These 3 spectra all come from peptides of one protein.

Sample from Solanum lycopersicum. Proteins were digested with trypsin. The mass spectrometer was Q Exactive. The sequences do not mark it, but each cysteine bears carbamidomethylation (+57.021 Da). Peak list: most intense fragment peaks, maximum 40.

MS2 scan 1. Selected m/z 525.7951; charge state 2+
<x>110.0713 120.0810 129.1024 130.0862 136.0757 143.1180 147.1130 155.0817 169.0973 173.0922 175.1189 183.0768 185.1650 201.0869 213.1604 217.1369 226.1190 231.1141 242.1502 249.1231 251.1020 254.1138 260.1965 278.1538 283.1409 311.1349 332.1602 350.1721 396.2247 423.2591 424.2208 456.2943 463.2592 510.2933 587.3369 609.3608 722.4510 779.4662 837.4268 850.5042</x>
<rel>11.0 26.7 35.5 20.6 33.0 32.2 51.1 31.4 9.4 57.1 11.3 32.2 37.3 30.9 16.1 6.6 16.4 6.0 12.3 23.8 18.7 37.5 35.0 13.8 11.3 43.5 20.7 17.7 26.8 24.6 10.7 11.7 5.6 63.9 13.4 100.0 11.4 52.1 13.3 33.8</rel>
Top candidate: EAAGIVSYLK
P(correct): 0.99
Fragment matches: 147.1130 y1 +K | 260.1965 y2 +L | 423.2591 y3 +Y | 510.2933 y4 +S | 609.3608 y5 +V | 722.4510 y6 +I | 779.4662 y7 +G | 850.5042 y8 +A | 201.0869 b2 +EA | 129.1024 y1-H2O | 130.0862 y1-NH3 | 183.0768 b2-H2O | 254.1138 b3-H2O | 311.1349 b4-H2O | 424.2208 b5-H2O | 173.0922 a2 | 185.1650 IV-CO internal | 213.1604 IV internal | 242.1502 AGI internal | 251.1020 SY internal | 332.1602 VSY-H2O internal | 350.1721 VSY internal | 136.0757 Imm-Y

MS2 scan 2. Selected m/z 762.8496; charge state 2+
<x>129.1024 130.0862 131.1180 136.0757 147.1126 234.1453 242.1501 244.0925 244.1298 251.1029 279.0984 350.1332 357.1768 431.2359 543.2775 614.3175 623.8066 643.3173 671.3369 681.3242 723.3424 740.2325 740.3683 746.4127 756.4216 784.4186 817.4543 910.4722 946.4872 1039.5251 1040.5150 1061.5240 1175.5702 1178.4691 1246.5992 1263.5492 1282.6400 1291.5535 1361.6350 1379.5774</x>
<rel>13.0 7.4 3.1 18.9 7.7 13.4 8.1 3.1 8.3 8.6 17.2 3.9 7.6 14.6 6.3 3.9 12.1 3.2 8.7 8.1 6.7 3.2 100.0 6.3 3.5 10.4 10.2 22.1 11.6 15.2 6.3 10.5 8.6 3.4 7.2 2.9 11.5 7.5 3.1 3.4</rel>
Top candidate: YDANDEANRELSK
P(correct): 0.99
Fragment matches: 147.1126 y1 +K | 234.1453 y2 +S | 746.4127 y6 | 817.4543 y7 +A | 946.4872 y8 +E | 1061.5240 y9 +D | 1175.5702 y10 +N | 1246.5992 y11 +A | 623.8066 y11^2+ | 1361.6350 y12 +D | 681.3242 y12^2+ | 279.0984 b2 +YD | 350.1332 b3 +A | 1178.4691 b10 | 1291.5535 b11 +L | 129.1024 y1-H2O | 130.0862 y1-NH3 | 251.1029 a2 | 136.0757 Imm-Y

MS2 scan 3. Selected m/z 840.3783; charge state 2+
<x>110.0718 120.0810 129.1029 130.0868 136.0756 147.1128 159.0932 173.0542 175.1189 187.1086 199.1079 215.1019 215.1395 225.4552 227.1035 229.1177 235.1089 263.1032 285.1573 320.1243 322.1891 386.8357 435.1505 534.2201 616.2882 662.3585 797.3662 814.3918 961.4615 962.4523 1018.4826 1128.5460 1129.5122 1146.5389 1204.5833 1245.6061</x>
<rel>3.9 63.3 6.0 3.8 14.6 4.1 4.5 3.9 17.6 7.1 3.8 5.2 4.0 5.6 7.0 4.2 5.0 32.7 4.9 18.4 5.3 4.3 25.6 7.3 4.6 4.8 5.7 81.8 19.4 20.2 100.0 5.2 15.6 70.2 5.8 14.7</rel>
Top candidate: GDFDVQGFPTMYFR
P(correct): 0.99
Fragment matches: 175.1189 y1 +R | 322.1891 y2 +F | 616.2882 y4 +MY | 814.3918 y6 +PT | 961.4615 y7 +F | 1018.4826 y8 +G | 1146.5389 y9 +Q | 1245.6061 y10 +V | 173.0542 b2 +GD | 320.1243 b3 +F | 435.1505 b4 +D | 534.2201 b5 +V | 797.3662 y6-NH3 | 1129.5122 y9-NH3 | 187.1086 DV-CO internal | 199.1079 PT internal | 215.1019 DV internal | 235.1089 DF-CO internal | 263.1032 DF internal | 285.1573 VQG internal | 120.0810 Imm-F | 136.0756 Imm-Y

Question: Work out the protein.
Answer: Protein disulfide-isomerase (A0A3Q7HIP9).

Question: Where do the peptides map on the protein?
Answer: YDANDEANRELSK (918-930), EAAGIVSYLK (958-967), GDFDVQGFPTMYFR (1270-1283).

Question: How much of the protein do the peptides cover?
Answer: 37/1327 residues (3%).